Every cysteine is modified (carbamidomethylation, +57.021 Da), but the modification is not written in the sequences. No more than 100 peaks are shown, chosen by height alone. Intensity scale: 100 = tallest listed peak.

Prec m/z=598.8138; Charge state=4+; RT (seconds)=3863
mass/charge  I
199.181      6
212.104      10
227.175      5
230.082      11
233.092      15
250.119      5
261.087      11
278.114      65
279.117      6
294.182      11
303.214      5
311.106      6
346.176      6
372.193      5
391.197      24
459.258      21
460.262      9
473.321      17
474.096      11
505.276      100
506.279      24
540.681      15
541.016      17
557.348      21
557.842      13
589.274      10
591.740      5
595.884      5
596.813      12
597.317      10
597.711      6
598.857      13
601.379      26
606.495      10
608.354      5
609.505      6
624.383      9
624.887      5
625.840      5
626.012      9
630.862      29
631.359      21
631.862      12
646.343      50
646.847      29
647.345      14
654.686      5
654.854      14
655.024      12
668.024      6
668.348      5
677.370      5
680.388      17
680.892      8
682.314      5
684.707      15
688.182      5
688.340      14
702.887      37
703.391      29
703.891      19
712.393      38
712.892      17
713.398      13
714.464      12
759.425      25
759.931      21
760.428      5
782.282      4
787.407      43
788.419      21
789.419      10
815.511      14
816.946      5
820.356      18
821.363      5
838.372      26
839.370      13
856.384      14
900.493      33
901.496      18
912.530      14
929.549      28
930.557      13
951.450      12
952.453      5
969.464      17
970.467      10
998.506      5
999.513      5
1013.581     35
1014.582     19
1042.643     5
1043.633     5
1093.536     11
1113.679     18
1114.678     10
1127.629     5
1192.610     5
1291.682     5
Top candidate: LTHSENSSLYM[Oxidation]ALNTLQAVRK, 0.99
Molecular formula: C102H170N30O34S; Mass error: +1.9 ppm; Intensity explained: 30%; Bonds covered: 12 of 20; Organism: Homo sapiens; Order not fixed by the main ion series: L1-N6, A18-V19, R20-K21
Explained peaks: {"303.214": "y2", "473.321": "y4", "557.348": "y10++", "598.857": "y11-CH4SO++", "601.379": "y5", "630.862": "y11++", "631.359": "y11++ iso1", "631.862": "y11++ iso2", "680.388": "y12-CH4SO++", "680.892": "y12-CH4SO++ iso1", "682.314": "b6", "712.393": "y12++", "712.892": "y12++ iso1", "713.398": "y12++ iso2", "714.464": "y6", "815.511": "y7", "838.372": "b8-H2O", "839.370": "b8-H2O iso1", "856.384": "b8", "912.530": "y8-NH3", "929.549": "y8", "930.557": "y8 iso1", "951.450": "b9-H2O", "952.453": "b9-H2O iso1", "969.464": "b9", "970.467": "b9 iso1", "1042.643": "y9", "1113.679": "y10", "1114.678": "y10 iso1"}

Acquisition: Material from Homo sapiens was analysed. The sample: strain: U2OS; treatment: hydroxyurea; time: 2 h; extract: His10-SUMO-2 conjugate purification (denaturing). Protease for the digest: trypsin. Fragmentation: HCD.